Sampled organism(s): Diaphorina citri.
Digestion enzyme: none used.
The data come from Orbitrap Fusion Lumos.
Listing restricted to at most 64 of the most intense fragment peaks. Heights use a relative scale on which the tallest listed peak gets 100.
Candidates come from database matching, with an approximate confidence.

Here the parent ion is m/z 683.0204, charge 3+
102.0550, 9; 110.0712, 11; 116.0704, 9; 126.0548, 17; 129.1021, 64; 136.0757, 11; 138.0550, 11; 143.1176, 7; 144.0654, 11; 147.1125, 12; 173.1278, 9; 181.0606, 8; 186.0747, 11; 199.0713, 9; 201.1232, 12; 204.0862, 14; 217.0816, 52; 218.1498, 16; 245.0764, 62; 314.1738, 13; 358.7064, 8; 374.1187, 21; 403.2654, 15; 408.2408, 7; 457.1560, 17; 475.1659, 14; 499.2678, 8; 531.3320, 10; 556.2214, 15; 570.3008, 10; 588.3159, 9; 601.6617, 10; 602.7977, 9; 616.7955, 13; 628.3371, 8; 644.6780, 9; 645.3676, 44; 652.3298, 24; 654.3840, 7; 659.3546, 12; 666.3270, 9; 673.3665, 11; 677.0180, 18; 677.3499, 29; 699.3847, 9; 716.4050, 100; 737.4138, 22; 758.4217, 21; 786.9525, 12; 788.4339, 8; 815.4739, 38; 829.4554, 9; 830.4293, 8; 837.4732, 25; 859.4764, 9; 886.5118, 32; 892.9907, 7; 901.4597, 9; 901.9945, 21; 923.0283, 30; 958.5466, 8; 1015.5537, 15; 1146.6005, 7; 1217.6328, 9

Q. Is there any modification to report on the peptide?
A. No, none.

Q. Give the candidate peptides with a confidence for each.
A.
1) DEETVKKAMEAVANQGKAK, probability 0.99

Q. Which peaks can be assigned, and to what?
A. 147.1125 [y1 +K]; 218.1498 [y2 +A]; 403.2654 [y4 +GK]; 645.3676 [y6 +NQ]; 716.4050 [y7 +A]; 358.7064 [y7^2+]; 815.4739 [y8 +V]; 408.2408 [y8^2+]; 886.5118 [y9 +A]; 1015.5537 [y10 +E]; 1146.6005 [y11 +M]; 1217.6328 [y12 +A]; 673.3665 [y13^2+ +K]; 737.4138 [y14^2+ +K]; 786.9525 [y15^2+ +V]; 837.4732 [y16^2+ +T]; 901.9945 [y17^2+ +E]; 601.6617 [y17^3+]; 644.6780 [y18^3+ +E]; 245.0764 [b2 +DE]; 374.1187 [b3 +E]; 475.1659 [b4 +T]; 830.4293 [b7 +VKK]; 901.4597 [b8 +A]; 616.7955 [b11^2+ +MEA]; 666.3270 [b12^2+ +V]; 129.1021 [y1-H2O]; 201.1232 [y2-NH3]; 628.3371 [y6-NH3]; 699.3847 [y7-NH3]; 892.9907 [y17-H2O^2+]; 457.1560 [b4-H2O]; 556.2214 [b5-H2O]; 217.0816 [a2]; 677.0180 [precursor-H2O^3+]; 677.3499 [precursor-NH3^3+]; 102.0550 [imm E]